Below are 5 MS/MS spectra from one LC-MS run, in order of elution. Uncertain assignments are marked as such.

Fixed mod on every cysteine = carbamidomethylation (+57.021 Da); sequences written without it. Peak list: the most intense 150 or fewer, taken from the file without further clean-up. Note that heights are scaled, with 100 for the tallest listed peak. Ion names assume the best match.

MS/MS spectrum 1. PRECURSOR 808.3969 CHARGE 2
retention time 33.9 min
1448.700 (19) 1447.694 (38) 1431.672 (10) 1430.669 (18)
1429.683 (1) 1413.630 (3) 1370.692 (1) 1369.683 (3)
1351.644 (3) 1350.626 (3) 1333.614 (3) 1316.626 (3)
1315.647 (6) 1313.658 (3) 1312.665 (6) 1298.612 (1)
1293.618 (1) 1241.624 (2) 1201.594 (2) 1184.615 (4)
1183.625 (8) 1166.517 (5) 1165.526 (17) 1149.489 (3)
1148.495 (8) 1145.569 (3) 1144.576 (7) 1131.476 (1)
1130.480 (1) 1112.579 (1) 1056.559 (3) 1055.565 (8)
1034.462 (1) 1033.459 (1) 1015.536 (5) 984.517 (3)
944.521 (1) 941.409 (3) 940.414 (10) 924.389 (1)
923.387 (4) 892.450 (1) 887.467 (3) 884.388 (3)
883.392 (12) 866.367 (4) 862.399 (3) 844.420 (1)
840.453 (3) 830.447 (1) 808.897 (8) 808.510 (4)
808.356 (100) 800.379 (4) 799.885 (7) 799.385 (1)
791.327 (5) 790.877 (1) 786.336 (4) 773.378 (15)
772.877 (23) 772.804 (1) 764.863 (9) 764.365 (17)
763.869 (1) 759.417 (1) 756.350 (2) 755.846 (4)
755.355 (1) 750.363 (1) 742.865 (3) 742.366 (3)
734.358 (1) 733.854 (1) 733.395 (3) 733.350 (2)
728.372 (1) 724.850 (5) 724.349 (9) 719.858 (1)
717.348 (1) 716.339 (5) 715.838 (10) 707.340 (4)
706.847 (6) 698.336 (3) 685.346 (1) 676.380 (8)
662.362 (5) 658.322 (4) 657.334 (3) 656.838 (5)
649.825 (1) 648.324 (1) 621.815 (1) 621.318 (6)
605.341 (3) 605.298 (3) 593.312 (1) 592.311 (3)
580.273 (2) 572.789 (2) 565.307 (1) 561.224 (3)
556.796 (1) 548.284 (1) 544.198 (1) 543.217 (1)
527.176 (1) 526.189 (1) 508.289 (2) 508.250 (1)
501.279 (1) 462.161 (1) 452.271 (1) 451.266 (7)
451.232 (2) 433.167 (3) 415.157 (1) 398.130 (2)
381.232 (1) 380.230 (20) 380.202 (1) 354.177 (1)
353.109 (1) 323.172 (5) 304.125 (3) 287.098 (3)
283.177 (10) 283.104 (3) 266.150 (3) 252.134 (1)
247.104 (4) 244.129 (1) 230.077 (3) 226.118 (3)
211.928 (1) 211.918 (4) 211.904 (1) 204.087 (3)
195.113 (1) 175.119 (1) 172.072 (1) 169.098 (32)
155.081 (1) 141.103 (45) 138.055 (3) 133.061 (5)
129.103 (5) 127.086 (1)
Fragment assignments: 133.061 y(1) +N, 247.104 y(2) +N, 304.125 y(3) +G, 433.167 y(4) +E, 561.224 y(5) +Q, 786.336 y(7) +PQ, 883.392 y(8) +P, 940.414 y(9) +G, 1165.526 y(11) +PQ, 1293.618 y(12) +K, 1350.626 y(13) +G, 1447.694 y(14) +P, 724.349 y(14)^2, 772.877 y(15)^2 +P, 169.098 b(2) +AP, 266.150 b(3) +P, 323.172 b(4) +G, 451.266 b(5) +K, 676.380 b(7) +PQ, 733.395 b(8) +G, 830.447 b(9) +P, 1055.565 b(11) +PQ, 1183.625 b(12) +Q, 592.311 b(12)^2, 1312.665 b(13) +E, 656.838 b(13)^2, 1369.683 b(14) +G, 685.346 b(14)^2, 742.366 b(15)^2 +N, 230.077 y(2)-17, 287.098 y(3)-17, 415.157 y(4)-18, 543.217 y(5)-18, 544.198 y(5)-17, 866.367 y(8)-17, 923.387 y(9)-17, 1148.495 y(11)-17, 1333.614 y(13)-17, 1429.683 y(14)-18, 1430.669 y(14)-17, 715.838 y(14)-17^2, 763.869 y(15)-18^2, 764.365 y(15)-17^2, 648.324 b(13)-17^2, 141.103 a(2), 799.385 parent-18^2, 799.885 parent-17^2, 127.086 internal-PG-28, 155.081 internal-PG, 172.072 internal-GN, 195.113 internal-PP, 226.118 internal-PQ, 252.134 internal-PPG, 283.177 internal-PGK, 354.177 internal-PQQ, 380.230 internal-PPGK, 451.232 internal-PPQQ, 508.289 internal-PGKPQ, 565.307 internal-PGKPQG, 580.273 internal-PPQQE, 605.341 internal-PPGKPQ, 381.232 internal-PPGK+i, 452.271 b(5)+i, 657.334 b(13)^2+i, 716.339 y(14)-17^2+i, 724.850 y(14)^2+i, 742.865 b(15)^2+i, 764.863 y(15)-17^2+i, 773.378 y(15)^2+i, 884.388 y(8)+i, 924.389 y(9)-17+i, 941.409 y(9)+i, 1149.489 y(11)-17+i, 1313.658 b(13)+i, 1370.692 b(14)+i, 1431.672 y(14)-17+i, 1448.700 y(14)+i
Putative peptide: APPGKPQGPPQQEGNN
Chance of being right: 0.99
Error: +2.6 ppm
Order taken from the database: P6-Q7, P10-Q11

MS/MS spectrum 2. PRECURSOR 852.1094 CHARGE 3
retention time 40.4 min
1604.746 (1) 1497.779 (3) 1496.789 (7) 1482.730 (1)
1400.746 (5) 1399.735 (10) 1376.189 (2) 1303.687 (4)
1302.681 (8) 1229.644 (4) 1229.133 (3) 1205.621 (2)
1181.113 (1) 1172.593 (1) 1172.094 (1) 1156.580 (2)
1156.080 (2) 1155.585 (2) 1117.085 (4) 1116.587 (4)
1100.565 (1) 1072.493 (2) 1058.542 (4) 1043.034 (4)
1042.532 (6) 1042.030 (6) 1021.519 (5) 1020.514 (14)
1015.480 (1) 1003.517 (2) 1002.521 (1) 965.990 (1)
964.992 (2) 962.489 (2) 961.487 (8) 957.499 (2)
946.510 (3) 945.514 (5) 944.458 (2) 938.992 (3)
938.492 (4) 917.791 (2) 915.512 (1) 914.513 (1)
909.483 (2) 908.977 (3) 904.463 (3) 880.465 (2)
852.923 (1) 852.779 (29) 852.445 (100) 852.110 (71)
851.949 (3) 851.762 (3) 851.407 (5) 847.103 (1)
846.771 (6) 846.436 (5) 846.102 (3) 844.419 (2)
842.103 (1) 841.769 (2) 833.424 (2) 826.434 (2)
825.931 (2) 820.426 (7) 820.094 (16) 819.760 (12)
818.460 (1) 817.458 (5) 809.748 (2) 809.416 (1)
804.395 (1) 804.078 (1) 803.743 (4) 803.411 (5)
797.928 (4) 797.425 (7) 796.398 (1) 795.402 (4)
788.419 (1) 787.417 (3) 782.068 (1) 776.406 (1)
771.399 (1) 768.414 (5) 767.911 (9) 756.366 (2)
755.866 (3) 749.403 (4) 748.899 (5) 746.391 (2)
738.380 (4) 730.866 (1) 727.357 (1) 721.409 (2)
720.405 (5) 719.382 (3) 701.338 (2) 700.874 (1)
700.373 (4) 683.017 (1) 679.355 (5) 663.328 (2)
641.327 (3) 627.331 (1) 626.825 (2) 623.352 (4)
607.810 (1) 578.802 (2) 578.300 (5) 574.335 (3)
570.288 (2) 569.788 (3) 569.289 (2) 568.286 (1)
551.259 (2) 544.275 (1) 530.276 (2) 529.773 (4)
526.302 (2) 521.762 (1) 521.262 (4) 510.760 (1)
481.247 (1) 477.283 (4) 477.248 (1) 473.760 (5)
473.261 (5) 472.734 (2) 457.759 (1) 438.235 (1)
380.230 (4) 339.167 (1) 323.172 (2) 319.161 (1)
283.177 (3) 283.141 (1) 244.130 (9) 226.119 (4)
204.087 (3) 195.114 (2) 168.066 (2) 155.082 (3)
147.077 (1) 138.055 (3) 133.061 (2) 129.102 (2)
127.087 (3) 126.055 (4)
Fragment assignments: 319.161 y(3) +GDK, 544.275 y(5) +PQ, 641.327 y(6) +P, 738.380 y(7) +P, 795.402 y(8) +G, 1020.514 y(10) +PQ, 510.760 y(10)^2, 1205.621 y(12) +GK, 1302.681 y(13) +P, 1399.735 y(14) +P, 700.373 y(14)^2, 1496.789 y(15) +P, 748.899 y(15)^2, 797.425 y(16)^2 +P, 825.931 y(17)^2 +G, 938.492 y(19)^2 +PQ, 1116.587 y(23)^2, 1229.133 y(25)^2 +PQ, 819.760 y(25)^3, 195.114 b(2) +PP, 323.172 b(3) +Q, 551.259 b(6) +GGN, 679.355 b(7) +K, 776.406 b(8) +P, 904.463 b(9) +Q, 961.487 b(10) +G, 481.247 b(10)^2, 1058.542 b(11) +P, 529.773 b(11)^2, 1155.585 b(12) +P, 578.300 b(12)^2, 626.825 b(13)^2 +P, 767.911 b(16)^2 +PGK, 880.465 b(18)^2 +PQ, 908.977 b(19)^2 +G, 957.499 b(20)^2 +P, 129.102 y(1)-18, 244.130 y(2)-18, 1172.094 y(24)-17^2, 944.458 b(10)-17, 472.734 b(10)-17^2, 521.262 b(11)-17^2, 569.289 b(12)-18^2, 569.788 b(12)-17^2, 846.102 parent-18^3, 852.110 parent^3, 127.087 internal-GP-28, 155.082 internal-GP, 226.119 internal-PQ, 283.141 internal-PQG, 283.177 internal-PGK, 380.230 internal-PPGK, 477.248 internal-PQGPP, 477.283 internal-PPPGK, 574.335 internal-PPPPGK, 521.762 b(11)-17^2+i, 530.276 b(11)^2+i, 570.288 b(12)-17^2+i, 578.802 b(12)^2+i, 627.331 b(13)^2+i, 700.874 y(14)^2+i, 749.403 y(15)^2+i, 768.414 b(16)^2+i, 796.398 y(8)+i, 797.928 y(16)^2+i, 820.094 y(25)^3+i, 820.426 y(25)^3+2i, 826.434 y(17)^2+i, 846.436 parent-18^3+i, 846.771 parent-18^3+2i, 847.103 parent-18^3+3i, 852.445 parent^3+i, 852.779 parent^3+2i, 909.483 b(19)^2+i, 938.992 y(19)^2+i, 962.489 b(10)+i, 1021.519 y(10)+i, 1117.085 y(23)^2+i, 1156.580 b(12)+i, 1172.593 y(24)-17^2+i, 1229.644 y(25)^2+i, 1303.687 y(13)+i, 1400.746 y(14)+i, 1497.779 y(15)+i
Putative peptide: PPQGGNKPQGPPPPGKPQGPPPQGDK
Chance of being right: 0.99
Error: -1.0 ppm
Order taken from the database: G4-N6, G15-K16, P17-Q18, P22-Q23, G24-K26

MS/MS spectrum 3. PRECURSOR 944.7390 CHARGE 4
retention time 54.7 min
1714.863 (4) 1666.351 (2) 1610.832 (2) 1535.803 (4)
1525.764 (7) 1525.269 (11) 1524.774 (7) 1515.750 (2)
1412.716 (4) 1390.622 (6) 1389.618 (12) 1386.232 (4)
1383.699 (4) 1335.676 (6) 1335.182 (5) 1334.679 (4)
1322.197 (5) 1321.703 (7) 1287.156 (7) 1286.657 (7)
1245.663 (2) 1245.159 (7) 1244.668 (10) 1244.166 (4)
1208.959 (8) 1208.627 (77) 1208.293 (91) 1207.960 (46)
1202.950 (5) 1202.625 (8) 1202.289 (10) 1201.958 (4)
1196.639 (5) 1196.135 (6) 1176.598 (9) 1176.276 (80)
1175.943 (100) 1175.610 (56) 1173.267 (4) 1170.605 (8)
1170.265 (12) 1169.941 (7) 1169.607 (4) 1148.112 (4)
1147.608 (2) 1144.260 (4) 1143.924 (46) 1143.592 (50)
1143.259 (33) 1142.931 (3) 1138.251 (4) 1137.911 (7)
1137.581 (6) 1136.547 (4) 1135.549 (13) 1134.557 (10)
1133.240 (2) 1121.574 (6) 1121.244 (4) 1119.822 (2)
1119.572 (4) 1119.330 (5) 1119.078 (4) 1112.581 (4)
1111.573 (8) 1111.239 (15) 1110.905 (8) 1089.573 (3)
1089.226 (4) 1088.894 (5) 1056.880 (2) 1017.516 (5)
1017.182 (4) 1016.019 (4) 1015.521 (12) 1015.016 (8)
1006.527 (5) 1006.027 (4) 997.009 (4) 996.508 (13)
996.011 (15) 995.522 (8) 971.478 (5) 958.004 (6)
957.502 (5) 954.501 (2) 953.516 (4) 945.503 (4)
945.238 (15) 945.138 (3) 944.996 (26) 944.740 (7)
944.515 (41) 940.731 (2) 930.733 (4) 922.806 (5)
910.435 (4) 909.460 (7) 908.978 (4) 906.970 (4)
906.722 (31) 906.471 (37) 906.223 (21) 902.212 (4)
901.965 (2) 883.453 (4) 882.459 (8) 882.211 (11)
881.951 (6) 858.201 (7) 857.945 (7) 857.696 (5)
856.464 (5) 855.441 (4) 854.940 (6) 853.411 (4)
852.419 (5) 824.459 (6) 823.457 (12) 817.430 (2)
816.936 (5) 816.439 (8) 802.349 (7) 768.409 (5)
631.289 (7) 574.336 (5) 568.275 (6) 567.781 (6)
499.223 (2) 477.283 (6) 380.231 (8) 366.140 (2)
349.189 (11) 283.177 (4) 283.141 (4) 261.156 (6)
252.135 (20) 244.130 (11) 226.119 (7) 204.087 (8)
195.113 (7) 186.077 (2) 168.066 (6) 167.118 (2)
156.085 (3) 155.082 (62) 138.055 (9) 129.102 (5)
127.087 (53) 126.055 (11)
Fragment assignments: 261.156 y(2) +NK, 853.411 y(8), 910.435 y(9) +G, 1135.549 y(11) +PQ, 568.275 y(11)^2, 854.940 y(17)^2, 996.011 y(20)^2 +PQG, 1286.657 y(26)^2, 1383.699 y(28)^2 +PP, 922.806 y(28)^3, 1524.774 y(31)^2 +PQG, 1110.905 y(34)^3 +PGK, 1143.259 y(35)^3 +P, 1175.610 y(36)^3 +P, 1207.960 y(37)^3 +P, 906.223 y(37)^4, 155.082 b(2) +GP, 252.135 b(3) +P, 349.189 b(4) +P, 953.516 b(10), 1006.027 b(21)^2, 129.102 y(1)-18, 244.130 y(2)-17, 127.087 a(2), 944.740 parent^4, 167.118 internal-PP-28, 195.113 internal-PP, 226.119 internal-PQ, 283.141 internal-PQG, 283.177 internal-PGK, 380.231 internal-PPGK, 477.283 internal-PPPGK, 574.336 internal-PPPPGK, 156.085 b(2)+i, 855.441 y(17)^2+i, 906.471 y(37)^4+i, 906.722 y(37)^4+2i, 906.970 y(37)^4+3i, 944.996 parent^4+i, 996.508 y(20)^2+i, 997.009 y(20)^2+2i, 1006.527 b(21)^2+i, 1111.239 y(34)^3+i, 1111.573 y(34)^3+2i, 1136.547 y(11)+i, 1143.592 y(35)^3+i, 1143.924 y(35)^3+2i, 1144.260 y(35)^3+3i, 1175.943 y(36)^3+i, 1176.276 y(36)^3+2i, 1208.293 y(37)^3+i, 1208.627 y(37)^3+2i, 1208.959 y(37)^3+3i, 1287.156 y(26)^2+i, 1525.269 y(31)^2+i, 1525.764 y(31)^2+2i
Putative peptide: GPPPPPGKPQGPPPQGGNKPQGPPPPGKPQGPPPQ(+0.98)GDNK
Chance of being right: 0.45
Next best: GPPPPPGKPQGPPPQGGNKPQGPPPPGKPQ(+0.98)GPPPQGDNK, 0.35; something unlisted, 0.20

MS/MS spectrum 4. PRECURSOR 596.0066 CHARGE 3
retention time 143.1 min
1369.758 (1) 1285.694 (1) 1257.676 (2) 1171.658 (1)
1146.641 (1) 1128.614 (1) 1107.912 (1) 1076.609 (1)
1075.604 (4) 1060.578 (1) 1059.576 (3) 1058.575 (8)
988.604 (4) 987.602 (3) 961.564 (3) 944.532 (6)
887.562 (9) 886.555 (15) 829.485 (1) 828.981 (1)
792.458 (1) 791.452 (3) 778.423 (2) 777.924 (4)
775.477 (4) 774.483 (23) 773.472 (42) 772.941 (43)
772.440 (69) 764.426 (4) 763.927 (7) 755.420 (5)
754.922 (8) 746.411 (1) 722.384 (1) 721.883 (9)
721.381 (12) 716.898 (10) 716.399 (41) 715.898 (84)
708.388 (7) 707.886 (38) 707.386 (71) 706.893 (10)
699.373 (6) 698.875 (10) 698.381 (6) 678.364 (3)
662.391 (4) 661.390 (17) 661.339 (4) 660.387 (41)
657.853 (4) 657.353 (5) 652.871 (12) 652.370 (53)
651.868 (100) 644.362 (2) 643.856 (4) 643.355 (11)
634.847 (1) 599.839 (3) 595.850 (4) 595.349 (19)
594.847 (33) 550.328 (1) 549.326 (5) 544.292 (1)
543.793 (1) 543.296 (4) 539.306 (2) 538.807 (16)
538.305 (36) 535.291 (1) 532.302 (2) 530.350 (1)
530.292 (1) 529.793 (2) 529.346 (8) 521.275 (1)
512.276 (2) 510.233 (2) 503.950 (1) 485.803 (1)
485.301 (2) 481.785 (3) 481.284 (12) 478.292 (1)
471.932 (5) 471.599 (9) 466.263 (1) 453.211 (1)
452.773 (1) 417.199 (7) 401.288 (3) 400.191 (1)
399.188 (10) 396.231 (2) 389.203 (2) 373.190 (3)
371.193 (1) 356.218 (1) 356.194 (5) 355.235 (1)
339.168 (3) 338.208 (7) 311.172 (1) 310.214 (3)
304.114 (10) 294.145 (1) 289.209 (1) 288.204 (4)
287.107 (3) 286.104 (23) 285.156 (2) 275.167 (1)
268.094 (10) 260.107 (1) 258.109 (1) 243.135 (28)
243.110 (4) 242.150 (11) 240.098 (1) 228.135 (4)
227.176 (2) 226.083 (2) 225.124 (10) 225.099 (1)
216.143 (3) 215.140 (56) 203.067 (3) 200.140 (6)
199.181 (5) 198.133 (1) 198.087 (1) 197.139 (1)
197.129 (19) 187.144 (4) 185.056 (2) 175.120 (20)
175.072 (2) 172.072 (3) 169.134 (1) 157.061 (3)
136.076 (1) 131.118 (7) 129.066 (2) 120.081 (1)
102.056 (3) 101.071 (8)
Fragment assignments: 175.120 y(1) +R, 478.292 y(3) +FR, 549.326 y(4) +A, 275.167 y(4)^2, 678.364 y(5) +E, 791.452 y(6) +I, 396.231 y(6)^2, 452.773 y(7)^2 +I, 961.564 y(8) +G, 481.284 y(8)^2, 1075.604 y(9) +N, 538.305 y(9)^2, 651.868 y(11)^2 +NI, 715.898 y(12)^2 +Q, 772.440 y(13)^2 +L, 828.981 y(14)^2 +L, 243.135 b(2) +Q(+0.98)L, 356.218 b(3) +L, 532.302 y(4)-17, 661.339 y(5)-17, 944.532 y(8)-17, 1058.575 y(9)-17, 529.793 y(9)-17^2, 1171.658 y(10)-17, 1285.694 y(11)-17, 643.355 y(11)-17^2, 706.893 y(12)-18^2, 707.386 y(12)-17^2, 763.927 y(13)-17^2, 225.124 b(2)-18, 338.208 b(3)-18, 466.263 b(4)-18, 102.056 a(1), 215.140 a(2), 172.072 internal-NG, 199.181 internal-LL-28, 200.140 internal-NI-28, 227.176 internal-LL, 228.135 internal-NI, 242.150 internal-LQ, 243.110 internal-QN, 285.156 internal-ING, 355.235 internal-LLQ, 356.194 internal-LQN, 101.071 immonium Q, 120.081 immonium F, 216.143 a(2)+i, 481.785 y(8)^2+i, 530.292 y(9)-17^2+i, 538.807 y(9)^2+i, 539.306 y(9)^2+2i, 550.328 y(4)+i, 643.856 y(11)-17^2+i, 644.362 y(11)-17^2+2i, 652.370 y(11)^2+i, 652.871 y(11)^2+2i, 707.886 y(12)-17^2+i, 708.388 y(12)-17^2+2i, 716.399 y(12)^2+i, 716.898 y(12)^2+2i, 764.426 y(13)-17^2+i, 772.941 y(13)^2+i, 792.458 y(6)+i, 829.485 y(14)^2+i, 1059.576 y(9)-17+i, 1060.578 y(9)-17+2i, 1076.609 y(9)+i
Putative peptide: Q(+0.98)LLQNINGIIEAFRR
Chance of being right: 0.99
Error: +4.6 ppm
Order taken from the database: N5-I6, F13-R14

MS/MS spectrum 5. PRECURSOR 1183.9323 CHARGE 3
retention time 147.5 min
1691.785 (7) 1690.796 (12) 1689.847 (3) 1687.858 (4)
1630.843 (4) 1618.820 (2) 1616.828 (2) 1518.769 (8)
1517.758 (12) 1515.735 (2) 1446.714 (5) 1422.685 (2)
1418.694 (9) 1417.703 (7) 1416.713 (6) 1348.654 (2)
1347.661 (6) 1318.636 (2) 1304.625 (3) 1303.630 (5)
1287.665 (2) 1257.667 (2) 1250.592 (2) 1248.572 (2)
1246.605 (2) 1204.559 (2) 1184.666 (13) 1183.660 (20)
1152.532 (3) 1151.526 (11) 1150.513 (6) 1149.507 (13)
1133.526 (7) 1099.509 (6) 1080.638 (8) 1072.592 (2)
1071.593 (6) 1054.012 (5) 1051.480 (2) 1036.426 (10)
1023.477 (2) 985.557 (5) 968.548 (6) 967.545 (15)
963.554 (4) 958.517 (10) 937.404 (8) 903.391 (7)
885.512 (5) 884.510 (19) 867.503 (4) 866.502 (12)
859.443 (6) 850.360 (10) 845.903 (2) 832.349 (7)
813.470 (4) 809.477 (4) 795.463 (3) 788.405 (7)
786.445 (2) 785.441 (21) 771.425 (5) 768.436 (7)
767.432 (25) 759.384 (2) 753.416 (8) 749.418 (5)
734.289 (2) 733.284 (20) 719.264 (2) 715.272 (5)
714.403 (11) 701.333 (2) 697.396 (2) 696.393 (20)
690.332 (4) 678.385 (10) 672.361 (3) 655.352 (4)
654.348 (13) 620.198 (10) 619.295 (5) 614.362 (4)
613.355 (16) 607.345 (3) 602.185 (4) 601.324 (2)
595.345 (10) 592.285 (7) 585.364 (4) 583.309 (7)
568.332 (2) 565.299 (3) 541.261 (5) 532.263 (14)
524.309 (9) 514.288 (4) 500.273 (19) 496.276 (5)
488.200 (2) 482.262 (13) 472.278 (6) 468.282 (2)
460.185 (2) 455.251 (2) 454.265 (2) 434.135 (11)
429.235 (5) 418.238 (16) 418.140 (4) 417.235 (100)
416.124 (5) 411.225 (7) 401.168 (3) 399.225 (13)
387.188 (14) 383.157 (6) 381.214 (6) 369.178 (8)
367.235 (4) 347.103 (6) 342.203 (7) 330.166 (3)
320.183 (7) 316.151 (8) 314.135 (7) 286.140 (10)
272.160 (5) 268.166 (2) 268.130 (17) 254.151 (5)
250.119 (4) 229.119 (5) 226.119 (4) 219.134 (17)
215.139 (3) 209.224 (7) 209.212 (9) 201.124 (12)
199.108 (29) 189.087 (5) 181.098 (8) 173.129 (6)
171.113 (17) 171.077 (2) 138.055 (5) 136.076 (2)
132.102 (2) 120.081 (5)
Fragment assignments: 132.102 y(1) +I, 219.134 y(2) +S, 320.183 y(3) +T, 417.235 y(4) +P, 532.263 y(5) +D, 619.295 y(6) +S, 690.332 y(7) +A, 850.360 y(8) +C, 1036.426 y(10) +GE, 1149.507 y(11) +L, 1248.572 y(12) +V, 1418.694 y(14) +VA, 1515.735 y(15) +P, 1054.012 y(20)^2, 272.160 b(3) +ASL, 387.188 b(4) +D, 500.273 b(5) +L, 613.355 b(6) +L, 714.403 b(7) +T, 785.441 b(8) +A, 884.510 b(9) +V, 985.557 b(10) +T, 1257.667 b(24)^2, 201.124 y(2)-18, 399.225 y(4)-18, 832.349 y(8)-18, 254.151 b(3)-18, 369.178 b(4)-18, 482.262 b(5)-18, 595.345 b(6)-18, 696.393 b(7)-18, 767.432 b(8)-18, 866.502 b(9)-18, 967.545 b(10)-18, 1080.638 b(11)-18, 472.278 a(5), 585.364 a(6), 171.077 internal-TS-18, 171.113 internal-AV, 181.098 internal-PT-18, 189.087 internal-TS, 199.108 internal-PT, 215.139 internal-LT, 226.119 internal-PQ, 229.119 internal-LD, 268.130 internal-PTS-18, 268.166 internal-PVA, 286.140 internal-PTS, 314.135 internal-TDP, 316.151 internal-SLD, 342.203 internal-LDL, 347.103 internal-GEC, 367.235 internal-PVAV, 401.168 internal-SDPT, 418.140 internal-GECA, 429.235 internal-SLDL, 434.135 internal-CASD, 460.185 internal-LGEC, 592.285 internal-PQTHQ, 418.238 y(4)+i, 614.362 b(6)+i, 697.396 b(7)-18+i, 768.436 b(8)-18+i, 786.445 b(8)+i, 867.503 b(9)-18+i, 885.512 b(9)+i, 968.548 b(10)-18+i, 1150.513 y(11)+i
Putative peptide: ASLDLLTAVTIETDPQTHQPVAVLGECASDPTSI
Chance of being right: 0.99
Error: +5.5 ppm
Order taken from the database: A1-L3, I11-D14, P15-Q19, V21-A22, G25-E26

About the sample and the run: Material from Homo sapiens was analysed. Sample conditions: material: stimulated saliva; extract: LysC and trypsin digest; method: nano-LC C18 reversed phase, Q Exactive HF, top12 DDA HCD. Fragment ions were generated by HCD.